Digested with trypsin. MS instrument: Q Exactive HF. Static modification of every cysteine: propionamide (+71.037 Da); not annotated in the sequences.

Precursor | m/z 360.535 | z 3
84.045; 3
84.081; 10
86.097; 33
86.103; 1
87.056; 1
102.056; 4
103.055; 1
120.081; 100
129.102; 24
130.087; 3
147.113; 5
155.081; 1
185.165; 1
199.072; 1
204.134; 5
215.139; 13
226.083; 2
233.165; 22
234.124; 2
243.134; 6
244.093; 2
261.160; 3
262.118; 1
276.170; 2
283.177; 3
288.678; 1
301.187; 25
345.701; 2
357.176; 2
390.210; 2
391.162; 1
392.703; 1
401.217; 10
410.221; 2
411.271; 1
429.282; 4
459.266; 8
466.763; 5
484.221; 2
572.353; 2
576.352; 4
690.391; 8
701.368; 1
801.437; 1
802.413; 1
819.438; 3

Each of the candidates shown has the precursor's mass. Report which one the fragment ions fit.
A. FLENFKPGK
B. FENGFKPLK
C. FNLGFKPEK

Select A (FLENFKPGK). The counts of b and y ions that match are 12 for A, 3 for B and 3 for C.

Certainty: almost certain
Annotated peaks: immonium F 120.08, immonium L/I 86.10, y3 301.19, y1-H2O 129.10, a2 233.17, int. LE-CO 215.14, immonium K-NH3 84.08, y7-H2O^2 401.22, y6 690.39, int. LE 243.13, y1 147.11, y8^2 466.76, y2 204.13, y4 429.28, y5 576.35, immonium E 102.06, y7 819.44, immonium E-H2O 84.05, b2 261.16, y1-NH3 130.09, y3-H2O 283.18, int. EN-H2O 226.08, int. FK 276.17, y7^2 410.22, int. EN 244.09, y6^2 345.70, int. LEN 357.18, int. NF-CO 234.12, int. PG 155.08, int. NF 262.12, y7-NH3 802.41, y4-H2O 411.27, int. ENF 391.16, immonium N 87.06, y5^2 288.68